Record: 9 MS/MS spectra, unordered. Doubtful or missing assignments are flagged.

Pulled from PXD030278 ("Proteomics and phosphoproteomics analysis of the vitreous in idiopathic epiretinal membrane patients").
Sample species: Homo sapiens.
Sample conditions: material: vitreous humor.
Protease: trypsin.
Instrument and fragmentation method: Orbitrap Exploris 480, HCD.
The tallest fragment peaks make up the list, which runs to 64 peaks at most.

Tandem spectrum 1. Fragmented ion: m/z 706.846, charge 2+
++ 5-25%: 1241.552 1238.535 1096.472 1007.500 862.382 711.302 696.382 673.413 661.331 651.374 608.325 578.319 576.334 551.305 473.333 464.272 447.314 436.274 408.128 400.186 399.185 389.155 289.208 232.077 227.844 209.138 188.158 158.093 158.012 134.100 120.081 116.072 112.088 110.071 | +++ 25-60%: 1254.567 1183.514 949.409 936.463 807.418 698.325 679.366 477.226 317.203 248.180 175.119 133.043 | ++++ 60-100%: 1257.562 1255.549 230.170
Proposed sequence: [TMT6plex]-SFSGAQEAC[Carbamidomethyl]AR (prob. 99%)
Cleavages seen: 9 of 10; Measured neutral mass: 1411.677 Da
Peak identities: immonium R-NH3 at 112.088, immonium F at 120.081, immonium C(cam) at 133.043, y_1-NH3 at 158.093, y_1 at 175.119, whole tag at 230.170, a_1 at 289.208, b_1 at 317.203, y_3-NH3 at 389.155, AQEA internal at 400.186, a_2 at 436.274, b_2 at 464.272, y_4 at 477.226, b_3 at 551.305, b_4 at 608.325, b_5 at 679.366, prec-NH3 2+ at 698.325, b_6 at 807.418, y_8 at 862.382, b_7 at 936.463, y_9 at 949.409, b_8 at 1007.500, y_10 at 1096.472

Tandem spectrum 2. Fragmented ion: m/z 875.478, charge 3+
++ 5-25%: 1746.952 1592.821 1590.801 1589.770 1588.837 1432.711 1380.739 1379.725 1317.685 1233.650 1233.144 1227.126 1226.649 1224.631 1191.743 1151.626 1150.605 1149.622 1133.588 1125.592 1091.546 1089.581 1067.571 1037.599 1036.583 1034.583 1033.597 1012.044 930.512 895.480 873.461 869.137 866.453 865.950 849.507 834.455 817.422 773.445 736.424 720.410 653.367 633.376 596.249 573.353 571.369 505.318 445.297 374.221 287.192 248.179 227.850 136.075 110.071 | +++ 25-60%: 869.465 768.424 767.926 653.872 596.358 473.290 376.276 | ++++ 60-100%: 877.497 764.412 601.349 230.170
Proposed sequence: [TMT6plex]-GSVQYLPDLDDK[TMT6plex]NSQEK[TMT6plex] at M+1 (prob. 99%)
Cleavages seen: 14 of 16; Measured neutral mass: 2623.412 Da (M+1 peak)
Peak identities: immonium Y at 136.075, whole tag at 230.170, b_1 at 287.192, b_2 at 374.221, y_1 at 376.276, a_3 at 445.297, b_3 at 473.290, y_2 at 505.318, a_4 at 573.353, y_6 2+ at 596.358, b_4 at 601.349, y_3 at 633.376, y_7 2+ at 653.872, y_4 at 720.410, b_5 at 764.412, y_9 2+ at 767.926, y_9 2+ 13C at 768.424, y_5-NH3 at 817.422, y_5 at 834.455, a_6 at 849.507, prec-H2O 3+ at 869.137, prec-NH3 3+ at 869.465, b_6 at 877.497, b_12 2+ at 895.480, y_12 2+ at 930.512, y_13 2+ at 1012.044, y_14-NH3 2+ at 1067.571, b_8 at 1089.581, y_15 2+ at 1125.592, b_10 at 1317.685, b_11 at 1432.711, y_11 at 1746.952

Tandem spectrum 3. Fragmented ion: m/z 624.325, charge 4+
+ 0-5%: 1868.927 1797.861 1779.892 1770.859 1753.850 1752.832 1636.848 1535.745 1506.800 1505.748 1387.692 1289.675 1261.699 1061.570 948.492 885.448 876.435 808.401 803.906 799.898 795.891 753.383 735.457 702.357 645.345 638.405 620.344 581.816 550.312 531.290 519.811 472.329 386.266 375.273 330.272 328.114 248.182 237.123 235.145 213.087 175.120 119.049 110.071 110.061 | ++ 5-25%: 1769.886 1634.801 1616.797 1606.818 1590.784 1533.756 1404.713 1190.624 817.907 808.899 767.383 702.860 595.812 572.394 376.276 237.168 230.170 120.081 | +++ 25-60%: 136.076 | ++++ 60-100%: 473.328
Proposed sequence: unknown
Measured neutral mass: 2493.271 Da

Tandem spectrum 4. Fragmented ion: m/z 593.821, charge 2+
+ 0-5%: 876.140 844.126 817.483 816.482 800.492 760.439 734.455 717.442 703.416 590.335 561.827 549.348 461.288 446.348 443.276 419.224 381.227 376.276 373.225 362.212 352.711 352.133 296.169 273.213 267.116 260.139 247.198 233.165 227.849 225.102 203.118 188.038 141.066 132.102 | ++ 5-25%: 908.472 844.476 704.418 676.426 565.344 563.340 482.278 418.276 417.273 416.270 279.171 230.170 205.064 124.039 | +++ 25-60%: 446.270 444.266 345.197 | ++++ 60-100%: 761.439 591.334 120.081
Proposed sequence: [TMT6plex]-DVFLGM[Oxidation]FL (prob. 99%)
Cleavages seen: 7 of 7; Measured neutral mass: 1185.627 Da
Peak identities: immonium F at 120.081, y_1 at 132.102, GM[Oxidation] internal at 205.064, whole tag at 230.170, y_2 at 279.171, b_1 at 345.197, GM[Oxidation]F internal at 352.133, a_2 at 416.270, b_2 at 444.266, prec-CH4SO 2+ at 561.827, a_3 at 563.340, b_3 at 591.334, a_4 at 676.426, b_4 at 704.418, b_5 at 761.439, b_6-CH4SO at 844.476, b_6 at 908.472

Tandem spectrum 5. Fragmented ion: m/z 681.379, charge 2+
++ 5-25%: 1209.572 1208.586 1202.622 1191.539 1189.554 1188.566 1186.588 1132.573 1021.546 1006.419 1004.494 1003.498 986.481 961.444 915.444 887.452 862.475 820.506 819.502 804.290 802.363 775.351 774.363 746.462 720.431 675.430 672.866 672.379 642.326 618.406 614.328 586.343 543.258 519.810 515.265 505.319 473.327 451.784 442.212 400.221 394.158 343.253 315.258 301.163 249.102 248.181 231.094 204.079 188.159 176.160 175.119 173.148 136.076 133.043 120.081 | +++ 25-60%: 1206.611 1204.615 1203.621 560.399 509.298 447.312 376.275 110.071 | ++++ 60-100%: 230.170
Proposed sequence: [TMT6plex]-D[Dehydrated]DTVC[Carbamidomethyl]LAK[TMT6plex] (prob. 45%); alternatively [TMT6plex]-DD[Dehydrated]TVC[Carbamidomethyl]LAK[TMT6plex] (prob. 45%)
Measured neutral mass: 1360.743 Da
Peak identities for the first candidate: immonium C(cam) at 133.043, whole tag at 230.170, y_1 at 376.275, b_2 at 442.212, y_2 at 447.312, a_3 at 515.265, b_3 at 543.258, y_3 at 560.399, b_4 at 642.326, prec-H2O 2+ at 672.379, prec-NH3 2+ at 672.866, y_4 at 720.431, a_5 at 774.363, b_5 at 802.363, y_5 at 819.502, a_6 at 887.452, b_6 at 915.444, b_7 at 986.481

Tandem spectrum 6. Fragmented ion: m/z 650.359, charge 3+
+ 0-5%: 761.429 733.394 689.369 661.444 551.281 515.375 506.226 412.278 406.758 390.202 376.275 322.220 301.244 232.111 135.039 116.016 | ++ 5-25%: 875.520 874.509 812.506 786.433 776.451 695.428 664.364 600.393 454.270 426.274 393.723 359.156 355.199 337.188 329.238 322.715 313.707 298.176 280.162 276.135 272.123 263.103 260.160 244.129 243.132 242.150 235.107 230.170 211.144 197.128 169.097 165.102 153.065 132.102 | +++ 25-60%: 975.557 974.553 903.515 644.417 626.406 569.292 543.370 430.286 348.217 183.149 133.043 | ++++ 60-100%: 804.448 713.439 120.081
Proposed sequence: [TMT6plex]-VTLTC[Carbamidomethyl]VAPLSGVDFQL (prob. 99%)
Cleavages seen: 9 of 15; Measured neutral mass: 1948.055 Da
Peak identities: immonium F at 120.081, y_1 at 132.102, immonium C(cam) at 133.043, AP internal at 169.097, PL-CO internal at 183.149, PL internal at 211.144, whole tag at 230.170, DF-CO internal at 235.107, y_2-H2O at 242.150, y_2-NH3 at 243.132, SGV internal at 244.129, y_2 at 260.160, DF internal at 263.103, GVD internal at 272.123, FQ internal at 276.135, PLS internal at 298.176, a_1 at 301.244, b_1 at 329.238, PLSG internal at 355.199, SGVD internal at 359.156, y_3-NH3 at 390.202, b_2-H2O at 412.278, b_2 at 430.286, a_3 at 515.375, b_3 at 543.370, PLSGVD internal at 569.292, b_4-H2O at 626.406, b_4 at 644.417, a_5 at 776.451, b_5-H2O at 786.433, b_5 at 804.448, a_6 at 875.520, b_6 at 903.515, b_7 at 974.553, b_7 13C at 975.557

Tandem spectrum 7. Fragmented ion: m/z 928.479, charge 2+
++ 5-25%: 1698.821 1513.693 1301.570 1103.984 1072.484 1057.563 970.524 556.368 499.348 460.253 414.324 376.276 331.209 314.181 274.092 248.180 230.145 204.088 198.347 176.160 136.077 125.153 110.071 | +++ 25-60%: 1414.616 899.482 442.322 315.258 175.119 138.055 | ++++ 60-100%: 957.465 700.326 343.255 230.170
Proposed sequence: [TMT6plex]-LVGGPMDASVE[Dehydrated]EEGVR (prob. 45%); alternatively [TMT6plex]-LVGGPMDASVEE[Dehydrated]EGVR (prob. 45%)
Measured neutral mass: 1854.943 Da
Peak identities for the first candidate: y_1 at 175.119, whole tag at 230.170, y_3-NH3 at 314.181, a_1 at 315.258, y_3 at 331.209, b_1 at 343.255, a_2 at 414.324, b_2 at 442.322, y_4 at 460.253, b_3 at 499.348, b_4 at 556.368, y_6 at 700.326, b_7 at 899.482, y_9 at 957.465, b_8 at 970.524, b_9 at 1057.563, y_10 at 1072.484, y_14 at 1414.616, y_15 at 1513.693

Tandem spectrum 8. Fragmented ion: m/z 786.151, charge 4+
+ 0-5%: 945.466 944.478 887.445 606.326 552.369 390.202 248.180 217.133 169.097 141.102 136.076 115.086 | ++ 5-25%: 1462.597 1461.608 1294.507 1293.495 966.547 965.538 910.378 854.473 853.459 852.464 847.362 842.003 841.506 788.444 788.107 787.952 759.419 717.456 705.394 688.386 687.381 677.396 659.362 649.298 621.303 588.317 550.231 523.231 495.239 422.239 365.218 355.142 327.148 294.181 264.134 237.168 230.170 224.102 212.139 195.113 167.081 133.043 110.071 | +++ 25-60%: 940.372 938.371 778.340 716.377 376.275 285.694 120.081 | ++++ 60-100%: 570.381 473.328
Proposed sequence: [TMT6plex]-C[Carbamidomethyl]C[Carbamidomethyl]VEC[Carbamidomethyl]PPC[Carbamidomethyl]PAPPVAGPSVFLFPPK[TMT6plex] (prob. 90%)
Cleavages seen: 10 of 23; Measured neutral mass: 3140.575 Da
Peak identities: immonium F at 120.081, immonium C(cam) at 133.043, PA-CO internal at 141.102, PA internal at 169.097, PP internal at 195.113, whole tag at 230.170, y_2 2+ at 237.168, y_3 2+ at 285.694, PPV internal at 294.181, C[Carbamidomethyl]PP internal at 355.142, APPV internal at 365.218, y_1 at 376.275, b_1 at 390.202, PPVAG internal at 422.239, y_2 at 473.328, PPC[Carbamidomethyl]PA internal at 523.231, b_2 at 550.231, y_3-H2O at 552.369, y_3 at 570.381, a_3 at 621.303, b_3 at 649.298, y_4 at 717.456, b_4 at 778.340, y_14 2+ at 841.506, y_14 2+ 13C at 842.003, a_5 at 910.378, b_5 at 938.371

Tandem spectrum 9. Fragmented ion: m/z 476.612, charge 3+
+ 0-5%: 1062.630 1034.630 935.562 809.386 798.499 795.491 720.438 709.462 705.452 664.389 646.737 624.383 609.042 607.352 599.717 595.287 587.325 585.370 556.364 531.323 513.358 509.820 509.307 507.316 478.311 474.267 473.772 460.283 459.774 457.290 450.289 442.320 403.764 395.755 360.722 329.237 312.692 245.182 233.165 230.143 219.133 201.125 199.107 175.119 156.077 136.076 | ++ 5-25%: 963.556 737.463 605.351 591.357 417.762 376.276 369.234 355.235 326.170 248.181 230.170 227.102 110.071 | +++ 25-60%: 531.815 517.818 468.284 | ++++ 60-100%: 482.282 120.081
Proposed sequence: [TMT6plex]-RTHLPEVFLS (prob. 99%)
Cleavages seen: 6 of 9; Measured neutral mass: 1426.814 Da
Peak identities: immonium H at 110.071, immonium F at 120.081, PE-CO internal at 199.107, y_2-H2O at 201.125, y_2 at 219.133, PE internal at 227.102, whole tag at 230.170, b_3 2+ at 312.692, PEV internal at 326.170, b_4-NH3 2+ at 360.722, b_4 2+ at 369.234, b_5 2+ at 417.762, b_6-NH3 2+ at 473.772, b_6 2+ at 482.282, b_7 2+ at 531.815, b_8 2+ at 605.351, b_3-NH3 at 607.352, b_3 at 624.383, a_4 at 709.462, b_4-NH3 at 720.438, b_4 at 737.463, a_6 at 935.562, b_6 at 963.556, a_7 at 1034.630, b_7 at 1062.630